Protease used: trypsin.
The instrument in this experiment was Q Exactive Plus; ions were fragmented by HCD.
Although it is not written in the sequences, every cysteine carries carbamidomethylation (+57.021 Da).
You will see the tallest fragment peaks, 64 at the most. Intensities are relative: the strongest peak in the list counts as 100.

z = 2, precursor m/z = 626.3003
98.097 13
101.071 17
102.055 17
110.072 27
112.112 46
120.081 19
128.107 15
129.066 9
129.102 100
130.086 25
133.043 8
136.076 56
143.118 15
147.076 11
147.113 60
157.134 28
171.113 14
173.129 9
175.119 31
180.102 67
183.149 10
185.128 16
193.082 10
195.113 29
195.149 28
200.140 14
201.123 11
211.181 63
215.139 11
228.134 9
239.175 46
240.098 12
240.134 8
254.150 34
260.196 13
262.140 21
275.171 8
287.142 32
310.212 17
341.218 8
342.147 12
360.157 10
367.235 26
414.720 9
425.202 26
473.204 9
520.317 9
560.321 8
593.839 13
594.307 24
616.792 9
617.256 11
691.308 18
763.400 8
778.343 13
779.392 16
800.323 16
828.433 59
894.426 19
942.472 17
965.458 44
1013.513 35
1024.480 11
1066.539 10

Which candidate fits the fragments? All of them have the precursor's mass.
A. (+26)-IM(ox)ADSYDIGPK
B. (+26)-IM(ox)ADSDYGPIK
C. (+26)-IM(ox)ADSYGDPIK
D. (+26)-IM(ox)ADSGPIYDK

D. Ion types: b and y; matched: 6 for A, 7 for B, 7 for C and 9 for D.

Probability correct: 0.90
Annotation:
- 112.112: a1
- 129.102: y1-H2O
- 130.086: y1-NH3
- 136.076: Y immonium
- 147.113: y1
- 262.140: y2
- 287.142: b2
- 425.202: y3
- 473.204: b4
- 617.256: b6
- 763.400: b8-CH4SO
- 779.392: y7
- 894.426: y8
- 965.458: y9